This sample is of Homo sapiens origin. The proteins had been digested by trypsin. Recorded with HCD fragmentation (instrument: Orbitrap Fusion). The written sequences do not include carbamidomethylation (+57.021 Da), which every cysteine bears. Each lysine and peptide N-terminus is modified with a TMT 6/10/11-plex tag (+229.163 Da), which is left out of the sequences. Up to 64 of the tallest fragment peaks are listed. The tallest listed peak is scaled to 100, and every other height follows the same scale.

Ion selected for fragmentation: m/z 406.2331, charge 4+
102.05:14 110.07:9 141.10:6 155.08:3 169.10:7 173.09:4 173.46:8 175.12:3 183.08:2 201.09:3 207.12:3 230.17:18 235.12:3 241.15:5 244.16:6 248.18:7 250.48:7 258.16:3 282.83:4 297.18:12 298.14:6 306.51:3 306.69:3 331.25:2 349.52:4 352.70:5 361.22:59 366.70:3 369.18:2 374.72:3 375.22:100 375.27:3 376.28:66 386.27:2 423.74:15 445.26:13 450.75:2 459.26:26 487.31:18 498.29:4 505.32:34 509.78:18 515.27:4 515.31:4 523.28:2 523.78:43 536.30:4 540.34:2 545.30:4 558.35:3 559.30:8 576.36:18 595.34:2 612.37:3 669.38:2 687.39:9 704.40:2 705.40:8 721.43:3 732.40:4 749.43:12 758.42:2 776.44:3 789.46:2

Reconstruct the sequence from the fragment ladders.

The precursor at m/z 406.2331, charge 4+, has a neutral mass of 1620.903 Da.

From the C-terminus, the y series, with water plus one proton (19.018) as its origin:
y1 376.28: +357.26 = K(+229.16)
y2 505.32: +129.04 = E
y3 576.36: +71.04 = A
y4 705.40: +129.04 = E
y5 776.44: +71.04 = A
From the end of the y ladder to the whole peptide (MH+): 845.47 = an unassigned stretch

b series, read from the N-terminus, starting from a proton (1.007):
b1 386.27: +385.26 = R with the terminal +229.16
b2 515.31: +129.04 = E
b3 612.37: +97.06 = P
b4 749.43: +137.06 = H

The complement of y 776.44 lies 97.05 from b 749.43: P

The peptide in the match is REPHPAEAEK, at 1620.899 Da by calculation.

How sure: 99%
Annotated peaks: imm E 102.05, imm H 110.07, internal PA-CO 141.10, internal PA 169.10, internal AE-CO 173.09, internal AE-H2O 183.08, internal AE 201.09, internal PH-CO 207.12, cleaved tag 230.17, internal PH 235.12, y2-H2O++ 244.16, b4+++ 250.48, b2++ 258.16, b5+++ 282.83, internal PAE 298.14, b6+++ 306.51, b3++ 306.69, b7+++ 349.52, b4-NH3++ 366.70, internal PAEA 369.18, b4++ 375.22, y1+ 376.28, b1+ 386.27, b5++ 423.74, b6-NH3++ 450.75, b6++ 459.26, y2-H2O+ 487.31, b2-NH3+ 498.29, y2+ 505.32, b7-NH3++ 515.27, b2+ 515.31, b7++ 523.78, y8-H2O++ 545.30, y3-H2O+ 558.35, b8++ 559.30, y3+ 576.36, b3-NH3+ 595.34, b3+ 612.37, y4-H2O+ 687.39, y4+ 705.40, a4+ 721.43, b4-NH3+ 732.40, b4+ 749.43, y5-H2O+ 758.42, y5+ 776.44